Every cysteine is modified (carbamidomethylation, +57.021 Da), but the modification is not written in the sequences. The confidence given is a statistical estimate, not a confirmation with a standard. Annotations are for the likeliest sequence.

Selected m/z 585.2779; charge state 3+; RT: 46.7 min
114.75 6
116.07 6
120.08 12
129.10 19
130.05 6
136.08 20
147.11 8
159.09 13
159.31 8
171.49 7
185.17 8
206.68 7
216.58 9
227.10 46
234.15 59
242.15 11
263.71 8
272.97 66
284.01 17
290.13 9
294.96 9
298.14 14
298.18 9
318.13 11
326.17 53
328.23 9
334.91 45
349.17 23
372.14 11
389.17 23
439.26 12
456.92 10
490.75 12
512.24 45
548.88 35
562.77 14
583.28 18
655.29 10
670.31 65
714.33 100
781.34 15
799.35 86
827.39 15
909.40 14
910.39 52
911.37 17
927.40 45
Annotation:
147.11 y1 +K
234.15 y2 +S
349.17 y3 +D
512.24 y4 +Y
583.28 y5 +A
670.31 y6 +S
799.35 y7 +Q[Deamidated]
927.40 y8 +Q
318.13 b2 +WM
389.17 b3 +A
714.33 b6 +PEV
129.10 y1-18
781.34 y7-18
909.40 y8-18
910.39 y8-17
290.13 a2
227.10 internal PE
242.15 internal IQ
298.14 internal APE
326.17 internal PEV
439.26 internal PEVI
136.08 immonium Y
159.09 immonium W
Shortlist:
  WMAPEVIQQ[Deamidated]SAYDSK (0.98)
Modifications: deamidation on Q9
Theoretical neutral mass: 1752.8029 Da
Mass error: +5.1 ppm
Bond coverage: 11 of 14
Source protein: Serine/threonine-protein kinase 26 (STK26, Q9P289)
Protein positions: 185-199
Protein's organism: Homo sapiens
Precursor neutral mass: 1752.812 Da
Residues the ladder does not order: W1-M2, P4-V6

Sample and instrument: Source species: Homo sapiens. Fragmentation technique: HCD.